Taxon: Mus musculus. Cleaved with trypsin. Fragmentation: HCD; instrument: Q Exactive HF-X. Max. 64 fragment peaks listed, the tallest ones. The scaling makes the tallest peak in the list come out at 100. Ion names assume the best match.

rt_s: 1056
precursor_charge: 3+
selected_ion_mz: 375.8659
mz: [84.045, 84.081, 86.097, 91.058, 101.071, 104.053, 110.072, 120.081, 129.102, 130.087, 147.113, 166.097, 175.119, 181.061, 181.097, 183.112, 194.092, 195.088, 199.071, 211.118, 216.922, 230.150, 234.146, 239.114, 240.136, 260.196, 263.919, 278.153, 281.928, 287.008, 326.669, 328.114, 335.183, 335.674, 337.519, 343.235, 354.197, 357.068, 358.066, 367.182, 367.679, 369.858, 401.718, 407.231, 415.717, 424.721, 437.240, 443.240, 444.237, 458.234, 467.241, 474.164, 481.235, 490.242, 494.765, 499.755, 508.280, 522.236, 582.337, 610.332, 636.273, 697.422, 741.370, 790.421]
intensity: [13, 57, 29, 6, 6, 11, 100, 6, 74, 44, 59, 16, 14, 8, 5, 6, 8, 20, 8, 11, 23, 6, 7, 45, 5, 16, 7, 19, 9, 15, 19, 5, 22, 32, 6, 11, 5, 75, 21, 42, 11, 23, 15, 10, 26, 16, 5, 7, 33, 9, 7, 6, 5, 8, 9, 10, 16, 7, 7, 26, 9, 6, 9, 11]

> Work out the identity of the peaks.
110.072 is imm. H, 129.102 is y1-H2O, 147.113 is y1, 84.081 is imm. K-NH3, 239.114 is b2, 130.087 is y1-NH3, 444.237 is y8 2+, 415.717 is b8-H2O 2+, 610.332 is internal-PAVRGE, 369.858 is precursor-H2O 3+, 278.153 is y2, 424.721 is b8 2+, 84.045 is imm. E-H2O, 211.118 is a2, 790.421 is y7, 104.053 is imm. M, 494.765 is y9 2+, 490.242 is b9 2+, 481.235 is b9-H2O 2+

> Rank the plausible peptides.
HTPAVRGEMK, confident

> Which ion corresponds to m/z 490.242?
mz=490.242; ion=b9 2+; description=the first 9 residues (HTPAVRGEM), charge 2+